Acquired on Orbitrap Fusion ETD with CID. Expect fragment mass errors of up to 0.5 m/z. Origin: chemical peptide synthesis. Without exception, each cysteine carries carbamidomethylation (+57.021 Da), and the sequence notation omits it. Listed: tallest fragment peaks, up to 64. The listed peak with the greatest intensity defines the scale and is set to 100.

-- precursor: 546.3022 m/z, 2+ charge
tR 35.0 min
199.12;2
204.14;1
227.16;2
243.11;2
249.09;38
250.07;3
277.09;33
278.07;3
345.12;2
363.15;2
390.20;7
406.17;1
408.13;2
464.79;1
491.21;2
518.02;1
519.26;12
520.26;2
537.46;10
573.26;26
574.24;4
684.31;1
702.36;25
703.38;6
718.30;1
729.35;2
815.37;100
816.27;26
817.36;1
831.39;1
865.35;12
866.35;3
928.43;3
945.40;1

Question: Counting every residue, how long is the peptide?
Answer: 9 residues in total.

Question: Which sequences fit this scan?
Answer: YLLEPISEK (99%)

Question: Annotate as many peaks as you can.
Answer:
815.37 → y(7)
249.09 → a(2)
277.09 → b(2)
816.27 → y(7) iso1
573.26 → y(5)
702.36 → y(6)
519.26 → b(4)
537.46 → precursor-18^2
390.20 → b(3)
703.38 → y(6) iso1
574.24 → y(5) iso1
363.15 → y(3)
491.21 → a(4)
408.13 → y(7)^2
520.26 → b(4) iso1
729.35 → b(6)
684.31 → y(6)-18
945.40 → b(8)